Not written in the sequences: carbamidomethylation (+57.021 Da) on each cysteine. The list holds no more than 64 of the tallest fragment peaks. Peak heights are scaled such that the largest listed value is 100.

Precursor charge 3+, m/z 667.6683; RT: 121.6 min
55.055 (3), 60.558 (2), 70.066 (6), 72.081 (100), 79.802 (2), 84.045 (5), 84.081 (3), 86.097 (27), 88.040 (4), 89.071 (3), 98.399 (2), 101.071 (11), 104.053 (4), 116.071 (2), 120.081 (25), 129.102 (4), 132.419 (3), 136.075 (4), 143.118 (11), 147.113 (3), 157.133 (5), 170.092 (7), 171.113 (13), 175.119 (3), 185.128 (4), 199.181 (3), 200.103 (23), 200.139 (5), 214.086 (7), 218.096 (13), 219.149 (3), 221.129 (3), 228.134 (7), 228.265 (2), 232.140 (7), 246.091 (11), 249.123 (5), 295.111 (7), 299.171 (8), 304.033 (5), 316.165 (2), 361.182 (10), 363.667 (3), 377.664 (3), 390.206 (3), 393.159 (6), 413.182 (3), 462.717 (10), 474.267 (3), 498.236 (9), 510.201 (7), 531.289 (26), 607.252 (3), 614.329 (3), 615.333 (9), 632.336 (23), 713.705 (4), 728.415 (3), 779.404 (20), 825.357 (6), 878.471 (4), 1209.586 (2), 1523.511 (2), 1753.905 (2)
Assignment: FM(ox)SQPFAVAQVFTGIEGR
Assignment confidence: secure, 99%
PTMs: oxidation on M2
Formula: C91H137N23O26S
Calculated mass: 1999.9826 Da
Matched intensity: 73%
Backbone bonds with an ion: 12 of 17
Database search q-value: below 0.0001
Protein: ATP synthase subunit beta (CNAG_05918, J9VPP7)
Stretches of unproven order: F1-M2, S3-Q4, F6-A7, V8-Q10
Labelled peaks: [(70.066, "immonium P"), (72.081, "immonium V"), (84.045, "immonium E-H2O"), (86.097, "immonium L/I"), (101.071, "immonium Q"), (104.053, "immonium M"), (120.081, "immonium F"), (143.118, "internal-AV-CO"), (171.113, "internal-AV"), (175.119, "y(1)"), (200.103, "internal-AQ"), (200.139, "internal-QV-CO"), (221.129, "internal-FT-CO"), (228.134, "internal-QV"), (232.140, "y(2)"), (249.123, "internal-FT"), (295.111, "b(2)"), (299.171, "internal-VAQ"), (316.165, "internal-PFA"), (361.182, "y(3)"), (390.206, "y(7)^2"), (474.267, "y(4)"), (510.201, "b(4)"), (531.289, "y(5)"), (607.252, "b(5)"), (614.329, "y(6)-H2O"), (615.333, "y(12)-H2O^2"), (632.336, "y(6)"), (779.404, "y(7)"), (825.357, "b(7)"), (878.471, "y(8)")]

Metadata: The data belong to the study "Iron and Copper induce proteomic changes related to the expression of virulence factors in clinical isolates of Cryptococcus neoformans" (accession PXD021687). The sample material stems from Cryptococcus neoformans VNI. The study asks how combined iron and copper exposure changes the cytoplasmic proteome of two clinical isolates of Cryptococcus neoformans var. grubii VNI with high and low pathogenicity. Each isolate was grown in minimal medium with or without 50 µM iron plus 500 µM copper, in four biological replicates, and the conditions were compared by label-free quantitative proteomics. Recorded for this sample: strain: clinical isolate 2807 (VNI); material: cytoplasmic protein extract of yeast cells; medium: minimal medium. Enzymatic digestion was performed using trypsin. The data come from Q Exactive HF.